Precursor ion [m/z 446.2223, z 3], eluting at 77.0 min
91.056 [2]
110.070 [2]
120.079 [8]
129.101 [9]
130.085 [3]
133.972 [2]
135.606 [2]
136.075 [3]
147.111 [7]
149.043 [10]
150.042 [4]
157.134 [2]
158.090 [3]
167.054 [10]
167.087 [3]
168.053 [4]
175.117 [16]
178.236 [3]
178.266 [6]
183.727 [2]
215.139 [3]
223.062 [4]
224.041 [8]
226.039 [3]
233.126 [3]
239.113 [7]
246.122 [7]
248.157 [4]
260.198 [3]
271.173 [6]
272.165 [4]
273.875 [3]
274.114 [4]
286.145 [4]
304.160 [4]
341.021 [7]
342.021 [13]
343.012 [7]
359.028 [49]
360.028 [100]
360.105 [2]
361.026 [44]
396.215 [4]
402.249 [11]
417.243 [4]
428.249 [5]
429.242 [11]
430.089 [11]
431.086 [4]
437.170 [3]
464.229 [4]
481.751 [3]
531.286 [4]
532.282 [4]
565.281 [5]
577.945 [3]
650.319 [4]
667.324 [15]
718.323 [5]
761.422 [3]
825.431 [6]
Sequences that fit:
1. SWTHFITSETK | 0.90
PTMs: none
Mass error: -0.6 ppm
Explained intensity: 13%
Cleavages seen: 7 of 10
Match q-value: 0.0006
Precursor neutral mass: 1335.645 Da
Order taken from the database: S1-W2, F5-I6, S8-E9
Interpreted peaks: y_1 at 147.111, y_2 at 248.157, y_4 at 464.229, y_5 at 565.281, y_7 at 825.431, y_8^2 at 481.751, y_9^2 at 532.282, b_2 at 274.114, y_1-H2O at 129.101, y_1-NH3 at 130.085, a_2 at 246.122, imm. H at 110.070, imm. F at 120.079

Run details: Enzyme used for proteolysis: trypsin. Fragmentation was carried out by HCD.